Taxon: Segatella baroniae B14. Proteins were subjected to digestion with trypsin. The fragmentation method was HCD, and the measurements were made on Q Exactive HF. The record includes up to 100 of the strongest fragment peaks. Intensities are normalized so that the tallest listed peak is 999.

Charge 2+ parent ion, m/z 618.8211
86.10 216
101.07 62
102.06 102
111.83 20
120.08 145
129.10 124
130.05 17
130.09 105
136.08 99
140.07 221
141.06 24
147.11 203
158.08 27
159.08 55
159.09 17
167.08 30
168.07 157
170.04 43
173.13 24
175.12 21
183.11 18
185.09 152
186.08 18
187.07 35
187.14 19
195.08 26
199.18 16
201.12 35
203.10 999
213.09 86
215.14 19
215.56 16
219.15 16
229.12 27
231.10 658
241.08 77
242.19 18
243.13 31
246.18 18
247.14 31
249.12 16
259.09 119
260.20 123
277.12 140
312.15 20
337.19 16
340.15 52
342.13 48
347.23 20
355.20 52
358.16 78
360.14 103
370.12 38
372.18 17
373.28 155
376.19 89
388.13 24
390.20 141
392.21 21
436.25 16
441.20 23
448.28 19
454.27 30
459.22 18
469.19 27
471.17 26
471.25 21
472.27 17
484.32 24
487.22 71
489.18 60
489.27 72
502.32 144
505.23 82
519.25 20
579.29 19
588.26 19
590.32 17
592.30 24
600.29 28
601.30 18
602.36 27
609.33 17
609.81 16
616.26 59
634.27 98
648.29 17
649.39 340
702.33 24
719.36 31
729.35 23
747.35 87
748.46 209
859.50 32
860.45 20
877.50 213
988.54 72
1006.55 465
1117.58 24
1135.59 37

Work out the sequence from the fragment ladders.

Neutral mass 1235.628 Da (precursor m/z 618.8211, 2+).

Here is the y series, read from the C-terminus and starting from water plus a proton (19.018):
y1 147.11: +128.09 = K
y2 260.20: +113.09 = L/I
y3 373.28: +113.08 = L/I
y4 502.32: +129.04 = E
y5 649.39: +147.07 = F
y6 748.46: +99.07 = V
y7 877.50: +129.04 = E
y8 1006.55: +129.05 = E
y9 1135.59: +129.04 = E
The gap from the last y ion to the whole peptide (MH+) is 101.04, which corresponds to T

b ladder as read from the N-terminus, with a proton (1.007) as the base:
b2 231.10: +230.09 = a gap that fits E + T, or M + V (order open)
b3 360.14: +129.04 = E
b4 489.18: +129.04 = E
b5 588.26: +99.08 = V

This spectrum was matched to TEEEVFELIK, which has a computed mass of 1235.629 Da. Note that the steps do not separate L from I.

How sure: confident, 99%
Annotation:
m/z 86.10: immonium L/I
m/z 102.06: immonium E
m/z 120.08: immonium F
m/z 129.10: y1-H2O
m/z 130.09: y1-NH3
m/z 147.11: y1
m/z 201.12: int(EV-CO)
m/z 203.10: a2
m/z 213.09: b2-H2O
m/z 215.14: int(EL-CO)
m/z 219.15: int(VF-CO)
m/z 229.12: int(EV)
m/z 231.10: b2
m/z 241.08: int(EE-H2O)
m/z 242.19: y2-H2O
m/z 243.13: int(EL)
m/z 247.14: int(VF)
m/z 249.12: int(FE-CO)
m/z 259.09: int(EE)
m/z 260.20: y2
m/z 277.12: int(FE)
m/z 340.15: int(EEV-H2O)
m/z 342.13: b3-H2O
m/z 358.16: int(EEV)
m/z 360.14: b3
m/z 370.12: int(EEE-H2O)
m/z 373.28: y3
m/z 376.19: int(EVF)
m/z 388.13: int(EEE)
m/z 390.20: int(FEL)
m/z 471.17: b4-H2O
m/z 484.32: y4-H2O
m/z 489.18: b4
m/z 489.27: int(VFEL)
m/z 502.32: y4
m/z 505.23: int(EEVF)
m/z 588.26: b5
m/z 609.81: precursor-H2O 2+
m/z 649.39: y5
m/z 748.46: y6
m/z 859.50: y7-H2O
m/z 877.50: y7
m/z 988.54: y8-H2O
m/z 1006.55: y8
m/z 1117.58: y9-H2O
m/z 1135.59: y9